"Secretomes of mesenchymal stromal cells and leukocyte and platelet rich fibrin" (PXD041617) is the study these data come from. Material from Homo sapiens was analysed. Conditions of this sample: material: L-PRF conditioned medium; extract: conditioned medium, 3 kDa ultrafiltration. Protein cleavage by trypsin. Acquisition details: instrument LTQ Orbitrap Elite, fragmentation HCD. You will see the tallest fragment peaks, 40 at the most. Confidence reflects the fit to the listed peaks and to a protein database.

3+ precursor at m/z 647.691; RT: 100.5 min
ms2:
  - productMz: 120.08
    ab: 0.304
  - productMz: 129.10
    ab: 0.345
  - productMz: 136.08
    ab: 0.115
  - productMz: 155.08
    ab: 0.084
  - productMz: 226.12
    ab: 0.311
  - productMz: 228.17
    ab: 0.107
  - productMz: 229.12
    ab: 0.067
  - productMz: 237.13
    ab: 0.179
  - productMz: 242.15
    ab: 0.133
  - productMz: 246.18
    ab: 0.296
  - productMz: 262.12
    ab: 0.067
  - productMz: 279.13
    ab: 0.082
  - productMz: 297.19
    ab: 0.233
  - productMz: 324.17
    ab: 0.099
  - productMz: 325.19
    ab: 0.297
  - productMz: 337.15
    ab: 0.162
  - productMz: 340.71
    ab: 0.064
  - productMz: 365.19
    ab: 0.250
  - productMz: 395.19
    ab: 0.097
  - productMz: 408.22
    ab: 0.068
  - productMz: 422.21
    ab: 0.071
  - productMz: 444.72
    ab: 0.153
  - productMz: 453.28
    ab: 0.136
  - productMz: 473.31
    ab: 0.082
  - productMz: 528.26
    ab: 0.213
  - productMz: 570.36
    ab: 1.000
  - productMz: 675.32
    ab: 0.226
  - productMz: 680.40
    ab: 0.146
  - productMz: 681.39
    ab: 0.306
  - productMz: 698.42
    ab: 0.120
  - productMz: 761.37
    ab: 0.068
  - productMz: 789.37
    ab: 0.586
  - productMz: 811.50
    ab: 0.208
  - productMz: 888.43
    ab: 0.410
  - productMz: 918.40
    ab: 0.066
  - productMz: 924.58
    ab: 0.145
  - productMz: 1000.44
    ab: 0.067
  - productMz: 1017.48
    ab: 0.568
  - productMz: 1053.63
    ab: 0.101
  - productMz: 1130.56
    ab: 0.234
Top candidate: VHQYFNVELIQPGAVKV
Probability correct: 99%
PTMs: none
Theoretical neutral mass: 1940.0520 Da
Explained intensity: 83%
Backbone bonds with an ion: 12 of 16
Source protein: Complement C3 (C3, P01024)
Position in protein: 1463-1479
Organism: Homo sapiens
Neutral mass: 1940.051 Da
Peptide ends: one end was not made by the enzyme
Order not shown by the fragments: V1-H2, G13-V15, K16-V17
Annotation:
  120.08 imm F
  136.08 imm Y
  155.08 int. PG
  226.12 int. QP
  228.17 y2-H2O
  229.12 int. VE
  237.13 b2
  242.15 int. IQ
  246.18 y2
  262.12 int. FN
  325.19 int. PGAV
  365.19 b3
  395.19 b6++
  444.72 b7++
  453.28 int. PGAVK
  473.31 y5
  528.26 b4
  570.36 y6
  675.32 b5
  681.39 y7-NH3
  698.42 y7
  761.37 a6
  789.37 b6
  811.50 y8
  888.43 b7
  924.58 y9
  1017.48 b8
  1053.63 y10
  1130.56 b9